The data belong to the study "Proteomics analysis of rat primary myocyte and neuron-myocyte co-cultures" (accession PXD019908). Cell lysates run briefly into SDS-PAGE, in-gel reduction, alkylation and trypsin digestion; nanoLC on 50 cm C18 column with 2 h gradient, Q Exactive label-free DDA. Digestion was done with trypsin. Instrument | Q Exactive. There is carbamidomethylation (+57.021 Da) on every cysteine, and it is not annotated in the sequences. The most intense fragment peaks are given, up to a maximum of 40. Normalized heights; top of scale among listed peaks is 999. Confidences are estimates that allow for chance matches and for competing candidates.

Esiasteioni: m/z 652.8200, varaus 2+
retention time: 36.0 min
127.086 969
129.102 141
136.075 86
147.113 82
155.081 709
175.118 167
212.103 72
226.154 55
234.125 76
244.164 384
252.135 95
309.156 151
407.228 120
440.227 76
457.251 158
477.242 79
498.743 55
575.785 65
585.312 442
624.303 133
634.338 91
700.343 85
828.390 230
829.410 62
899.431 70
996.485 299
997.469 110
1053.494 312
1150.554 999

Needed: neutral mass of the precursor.
It is 1303.625 Da, since (m/z − 1.00728) × 2 gives that value.

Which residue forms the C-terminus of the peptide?
R (arginine).

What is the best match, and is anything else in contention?
GPPGPAGAN(+0.98)GAPGQR [near certain, 99%]

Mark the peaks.
| m/z | ion |
|---|---|
| 175.12 | y1 |
| 457.25 | y4 |
| 585.31 | y6 |
| 700.34 | y7 |
| 828.39 | y9 |
| 899.43 | y10 |
| 996.49 | y11 |
| 498.74 | y11²⁺ |
| 1053.49 | y12 |
| 1150.55 | y13 |
| 575.79 | y13²⁺ |
| 624.30 | y14²⁺ |
| 155.08 | b2 |
| 252.14 | b3 |
| 309.16 | b4 |
| 477.24 | b6 |
| 440.23 | y4-NH3 |
| 234.13 | b3-H2O |
| 127.09 | a2 |